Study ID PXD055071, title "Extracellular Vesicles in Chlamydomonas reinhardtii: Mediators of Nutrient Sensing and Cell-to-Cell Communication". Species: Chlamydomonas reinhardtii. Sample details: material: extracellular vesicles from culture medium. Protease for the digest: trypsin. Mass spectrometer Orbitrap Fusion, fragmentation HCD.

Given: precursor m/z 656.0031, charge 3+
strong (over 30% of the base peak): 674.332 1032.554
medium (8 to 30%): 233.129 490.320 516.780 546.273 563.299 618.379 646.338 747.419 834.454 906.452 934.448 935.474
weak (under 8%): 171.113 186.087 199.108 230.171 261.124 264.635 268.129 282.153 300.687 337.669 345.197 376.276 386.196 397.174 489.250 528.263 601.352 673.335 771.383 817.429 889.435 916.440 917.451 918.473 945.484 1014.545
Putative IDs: {"[TMT6plex]-DGSGQPYPTSEQNK[TMT6plex]": "high"}
Mods: a TMT 6/10/11-plex tag on the N-terminus and a TMT 6/10/11-plex tag on K14
Elemental formula: C78[13C]8H134N20[15N]2O30
Intensity explained: 86%
Bond coverage: 11 of 13
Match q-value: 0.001
Order not shown by the fragments: G2-S3, P8-T9
Ion assignments: PT-CO internal = 171.113; GQ internal = 186.087; PT internal = 199.108; cleaved tag = 230.171; PY-CO internal = 233.129; PY internal = 261.124; b1 = 345.197; y1 = 376.276; b3 = 489.250; y2 = 490.320; y7²⁺ = 516.780; b4-H2O = 528.263; b4 = 546.273; y3-NH3 = 601.352; y3 = 618.379; a5 = 646.338; b5 = 674.332; y4 = 747.419; b6 = 771.383; y5-NH3 = 817.429; y5 = 834.454; a7 = 906.452; b7-H2O = 916.440; y6-NH3 = 918.473; b7 = 934.448; y7-H2O = 1014.545; y7 = 1032.554